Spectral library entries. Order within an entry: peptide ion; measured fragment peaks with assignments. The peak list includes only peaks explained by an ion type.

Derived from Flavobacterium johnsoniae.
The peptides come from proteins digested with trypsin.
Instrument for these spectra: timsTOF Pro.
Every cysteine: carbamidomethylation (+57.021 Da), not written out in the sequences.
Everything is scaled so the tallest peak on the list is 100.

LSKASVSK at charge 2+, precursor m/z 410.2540
706.413/100 <y7>
491.284/93 <y5>
473.270/42 <y5-H2O>
487.291/37 <b5>
400.256/35 <b4>
Match probability: 0.95

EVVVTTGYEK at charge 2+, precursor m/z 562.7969
698.334/100 <y6>
797.402/71 <y7>
896.475/60 <y8>
597.284/22 <y5>
328.185/12 <b3>
409.242/6 <b4-H2O>
310.176/5 <b3-H2O>
201.122/5 <a2>
680.324/5 <y6-H2O>
779.398/4 <y7-H2O>
878.457/4 <y8-H2O>
510.299/4 <b5-H2O>
276.152/3 <y2>
229.116/3 <b2>
300.193/3 <a3>
579.268/2 <y5-H2O>
849.447/2 <b8>
Match probability: 0.99

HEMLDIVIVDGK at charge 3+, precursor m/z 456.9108
626.260/100 <b5>
319.161/73 <y3>
739.342/49 <b6>
531.312/43 <y5>
418.227/41 <y4>
630.383/24 <y6>
398.150/20 <b3>
608.252/15 <b5-H2O>
711.348/14 <a6>
267.109/11 <b2>
380.140/11 <b3-H2O>
361.169/6 <b6-H2O 2+>
838.414/5 <b7>
249.101/5 <b2-H2O>
810.421/4 <a7>
Match probability: 0.99

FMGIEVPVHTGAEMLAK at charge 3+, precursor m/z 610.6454
1551.829/100 <y15>
1381.722/36 <y13>
577.304/34 <y11 2+>
1682.873/30 <y16>
251.120/16 <a2>
1153.605/15 <y11>
336.139/9 <b3>
1363.697/9 <y13-H2O>
767.907/9 <y15-NH3 2+>
1495.790/8 <y14 13C>
1135.609/8 <y11-H2O>
1494.787/8 <y14>
719.372/6 <y7>
626.838/6 <y12 2+>
279.117/5 <b2>
300.153/4 <internal GIE>
820.422/4 <y8>
Match probability: 0.99